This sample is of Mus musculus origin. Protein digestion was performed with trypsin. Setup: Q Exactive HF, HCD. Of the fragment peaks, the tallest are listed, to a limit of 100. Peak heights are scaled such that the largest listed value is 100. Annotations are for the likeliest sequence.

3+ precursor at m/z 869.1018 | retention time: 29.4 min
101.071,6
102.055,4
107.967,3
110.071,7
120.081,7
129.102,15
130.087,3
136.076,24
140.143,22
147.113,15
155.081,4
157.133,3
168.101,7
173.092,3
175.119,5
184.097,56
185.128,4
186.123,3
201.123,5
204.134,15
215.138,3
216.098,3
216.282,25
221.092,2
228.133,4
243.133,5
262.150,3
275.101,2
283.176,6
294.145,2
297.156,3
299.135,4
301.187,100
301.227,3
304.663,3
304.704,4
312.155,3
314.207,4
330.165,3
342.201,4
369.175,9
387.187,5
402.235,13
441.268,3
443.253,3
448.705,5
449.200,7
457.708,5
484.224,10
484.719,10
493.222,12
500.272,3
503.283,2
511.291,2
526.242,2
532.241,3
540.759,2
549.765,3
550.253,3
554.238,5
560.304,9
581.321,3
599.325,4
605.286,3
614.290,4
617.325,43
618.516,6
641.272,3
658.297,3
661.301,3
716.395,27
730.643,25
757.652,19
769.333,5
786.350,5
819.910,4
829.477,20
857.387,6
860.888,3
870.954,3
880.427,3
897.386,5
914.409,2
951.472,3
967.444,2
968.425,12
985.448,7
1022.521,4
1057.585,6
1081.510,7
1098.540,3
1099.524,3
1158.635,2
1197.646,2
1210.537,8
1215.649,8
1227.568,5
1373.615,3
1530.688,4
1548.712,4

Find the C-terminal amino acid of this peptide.
Lysine (K)

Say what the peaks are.
101.07 a1
102.06 imm. E
110.07 imm. H
120.08 imm. F
129.10 y1-H2O
130.09 y1-NH3
136.08 imm. Y
147.11 y1
155.08 internal PG
157.13 internal AL-CO
185.13 internal AL
186.12 y2-H2O
204.13 y2
215.14 internal LE-CO
216.10 internal SQ
221.09 internal YG
243.13 internal LE
283.18 y3-H2O
301.19 y3
312.16 internal TK(succ)-H2O
314.21 internal K(succ)L-CO
330.17 internal TK(succ)
342.20 internal K(succ)L
369.18 internal GTK(succ)-H2O
387.19 internal GTK(succ)
402.24 y4
441.27 internal K(succ)LV
448.71 b8-H2O++
449.20 b8-NH3++
457.71 b8++
484.22 b9-H2O++
484.72 b9-NH3++
493.22 b9++
500.27 internal GTK(succ)L
503.28 y5
540.76 b10-H2O++
549.77 b10++
550.25 internal YGTK(succ)
554.24 b5-NH3
560.30 y6
605.29 b11-H2O++
614.29 b11++
617.33 y7
641.27 b6-NH3
658.30 b6
716.40 y8
769.33 b7-NH3
786.35 b7
829.48 y9
897.39 b8-NH3
914.41 b8
967.44 b9-H2O
968.43 b9-NH3
985.45 b9
1057.59 y10
1081.51 b10-NH3
1098.54 b10
1158.64 y11
1197.65 y12-H2O
1210.54 b11-NH3
1215.65 y12
1227.57 b11
1373.62 b12-NH3
1530.69 b14-H2O
1548.71 b14

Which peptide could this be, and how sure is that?
  QGTFHSQQALEYGTK(succ)LVGGTTPGK - 99%

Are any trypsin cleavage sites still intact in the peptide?
Count: 0.

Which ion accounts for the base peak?
You are looking at y3 at m/z 301.187, which corresponds to the last 3 residues (PGK), charge 1+.

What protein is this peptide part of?
Succinate--CoA ligase [ADP/GDP-forming] subunit alpha, mitochondrial (Suclg1, Q9WUM5), residues 67 to 90.

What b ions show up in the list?
b6, b7, b8, b9, b10, b11 and b14.